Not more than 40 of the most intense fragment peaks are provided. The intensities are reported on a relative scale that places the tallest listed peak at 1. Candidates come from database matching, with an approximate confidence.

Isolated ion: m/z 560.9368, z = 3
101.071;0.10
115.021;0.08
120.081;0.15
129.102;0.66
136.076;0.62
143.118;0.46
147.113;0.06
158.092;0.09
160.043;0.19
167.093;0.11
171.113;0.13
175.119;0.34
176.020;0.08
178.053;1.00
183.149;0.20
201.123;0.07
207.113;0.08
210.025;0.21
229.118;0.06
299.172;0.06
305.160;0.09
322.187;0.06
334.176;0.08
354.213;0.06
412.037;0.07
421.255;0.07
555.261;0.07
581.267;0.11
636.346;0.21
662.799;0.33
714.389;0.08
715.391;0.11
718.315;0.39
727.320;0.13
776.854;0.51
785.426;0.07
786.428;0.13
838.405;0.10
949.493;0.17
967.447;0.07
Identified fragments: 175.119 [y1 +R], 322.187 [y2 +F], 421.255 [y3 +V], 636.346 [y5 +SQ], 838.405 [y7 +SD], 967.447 [y8 +E], 581.267 [y9++ +H[Carbamidomethyl]], 662.799 [y10++ +Y], 727.320 [y11++ +E], 776.854 [y12++ +V], 158.092 [y1-NH3], 305.160 [y2-NH3], 718.315 [y11-H2O++], 555.261 [precursor-NH3+++], 201.123 [int VE-CO], 229.118 [int VE], 101.071 [immonium Q], 120.081 [immonium F], 136.076 [immonium Y]
Possible sequences:
#1 KVEYH[Carbamidomethyl]ESDSQVFR: high, 90%
Modifications: carbamidomethylation on H5
Calculated mass: 1679.7903 Da
Matched intensity: 47%
Bonds covered: 10 of 12
Observed mass: 1679.789 Da

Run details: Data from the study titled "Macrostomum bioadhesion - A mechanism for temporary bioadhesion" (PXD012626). The sample was sourced from Macrostomum lignano. Footprint, tail tissue or PNA pull-down proteins reduced (DTT), alkylated (iodoacetamide), digested with trypsin, chymotrypsin, V8, LysC or LysN, ZipTip C18 cleanup; nano-HPLC C18 column coupled to Q Exactive. Experimental condition: strain: DV1; material: adhesive footprints. The digesting enzyme was trypsin. Instrument: Q Exactive (fragmentation by HCD).